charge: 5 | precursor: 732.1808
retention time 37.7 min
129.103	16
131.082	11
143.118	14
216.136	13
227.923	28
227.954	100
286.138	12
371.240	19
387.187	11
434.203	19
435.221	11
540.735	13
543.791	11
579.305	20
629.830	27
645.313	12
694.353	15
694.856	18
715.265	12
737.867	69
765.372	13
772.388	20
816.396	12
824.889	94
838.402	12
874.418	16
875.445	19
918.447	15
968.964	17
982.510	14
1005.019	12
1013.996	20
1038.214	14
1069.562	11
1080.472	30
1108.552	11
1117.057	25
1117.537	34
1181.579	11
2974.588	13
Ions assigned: y9++ (543.791) | y10++ (579.305) | y11++ (629.830) | y12++ (694.353) | y13++ (737.867) | y14++ (824.889) | y15++ (874.418) | y20++ (1117.057) | b8 (772.388) | b9++ (435.221) | b10 (982.510) | b11 (1069.562) | y20-NH3++ (1108.552) | a2 (131.082) | SK internal (216.136) | y12++ isotope (694.856)
Peptide call: ASATSKPEPISVQKPTVTSVC[+71.0371]SETAQELAEGQRR
ID confidence: possible
Could also be: n/a
Observed mass: 3655.868 Da

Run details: Species in the dataset: Mus musculus and Heterocephalus glaber. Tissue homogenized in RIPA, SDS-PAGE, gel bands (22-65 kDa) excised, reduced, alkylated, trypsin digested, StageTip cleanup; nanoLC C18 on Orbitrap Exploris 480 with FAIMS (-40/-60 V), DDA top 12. Sample conditions: extract: in-gel tryptic digest. Proteolysis was carried out with trypsin. Instrument: Orbitrap Exploris 480 (fragmentation by HCD).